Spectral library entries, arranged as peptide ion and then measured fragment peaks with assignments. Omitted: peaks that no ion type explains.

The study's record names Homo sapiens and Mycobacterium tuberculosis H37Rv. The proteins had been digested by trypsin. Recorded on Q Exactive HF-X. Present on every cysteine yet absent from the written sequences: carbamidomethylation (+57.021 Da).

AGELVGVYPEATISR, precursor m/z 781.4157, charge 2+
101.071 58 a2
102.055 92 Imm-E
129.066 140 b2
136.076 128 Imm-Y
175.119 61 y1
258.108 426 b3
300.155 77 GEL internal
343.199 93 a4
371.192 395 b4
442.266 57 a5
470.260 52 b5
773.415 409 y7
918.462 66 y8-H2O
936.477 424 y8
1035.542 135 y9
1092.567 999 y10
1191.640 248 y11
How sure: 0.99